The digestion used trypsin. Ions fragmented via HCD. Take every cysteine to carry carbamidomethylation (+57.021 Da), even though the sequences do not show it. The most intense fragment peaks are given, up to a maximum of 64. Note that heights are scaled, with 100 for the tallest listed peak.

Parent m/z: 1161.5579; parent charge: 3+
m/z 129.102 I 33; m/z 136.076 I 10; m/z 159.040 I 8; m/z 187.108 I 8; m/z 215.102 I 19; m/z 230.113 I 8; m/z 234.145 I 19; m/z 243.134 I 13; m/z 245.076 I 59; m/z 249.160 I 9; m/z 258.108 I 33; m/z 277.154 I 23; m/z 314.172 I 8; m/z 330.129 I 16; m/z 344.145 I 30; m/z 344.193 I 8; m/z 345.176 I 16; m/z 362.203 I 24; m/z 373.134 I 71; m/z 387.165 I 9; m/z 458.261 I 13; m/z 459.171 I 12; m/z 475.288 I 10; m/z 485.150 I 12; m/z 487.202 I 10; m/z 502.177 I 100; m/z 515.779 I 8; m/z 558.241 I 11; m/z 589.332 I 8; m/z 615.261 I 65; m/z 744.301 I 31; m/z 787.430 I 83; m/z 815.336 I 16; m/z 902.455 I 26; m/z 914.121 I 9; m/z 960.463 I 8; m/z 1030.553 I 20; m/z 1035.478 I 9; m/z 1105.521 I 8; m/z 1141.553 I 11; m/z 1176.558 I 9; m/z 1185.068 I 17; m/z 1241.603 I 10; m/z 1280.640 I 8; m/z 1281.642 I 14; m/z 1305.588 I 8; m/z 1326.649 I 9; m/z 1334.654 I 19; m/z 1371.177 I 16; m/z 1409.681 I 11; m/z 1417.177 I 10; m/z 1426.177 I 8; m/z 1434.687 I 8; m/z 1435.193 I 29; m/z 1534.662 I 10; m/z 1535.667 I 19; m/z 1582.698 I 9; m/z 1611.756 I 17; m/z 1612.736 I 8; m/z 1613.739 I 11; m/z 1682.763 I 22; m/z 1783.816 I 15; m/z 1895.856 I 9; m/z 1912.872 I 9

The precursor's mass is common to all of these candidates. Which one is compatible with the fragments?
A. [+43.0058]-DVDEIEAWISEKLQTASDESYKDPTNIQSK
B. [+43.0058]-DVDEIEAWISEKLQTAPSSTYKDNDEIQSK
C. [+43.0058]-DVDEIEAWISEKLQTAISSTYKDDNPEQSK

It's A: [+43.0058]-DVDEIEAWISEKLQTASDESYKDPTNIQSK.

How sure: 99%
Annotation: 129.10 y1-H2O, 136.08 Y immonium, 159.04 b1, 187.11 internal VD-CO, 215.10 internal VD, 230.11 a2, 234.15 y2, 243.13 internal EI, 245.08 internal DE, 258.11 b2, 314.17 internal IEA, 344.15 internal VDE, 344.19 y3-H2O, 345.18 y3-NH3, 362.20 y3, 373.13 b3, 387.17 internal EAW, 458.26 y4-NH3, 475.29 y4, 487.20 internal DEIE, 502.18 b4, 515.78 y9²⁺, 589.33 y5, 615.26 b5, 744.30 b6, 787.43 y7, 815.34 b7, 902.46 y8, 1030.55 y9, 1141.55 y20²⁺, 1176.56 y21-NH3²⁺, 1185.07 y21²⁺, 1241.60 y22²⁺, 1280.64 y11, 1334.65 y23²⁺, 1409.68 y12, 1426.18 y25-NH3²⁺, 1434.69 y25²⁺, 1611.76 y14, 1682.76 y15, 1783.82 y16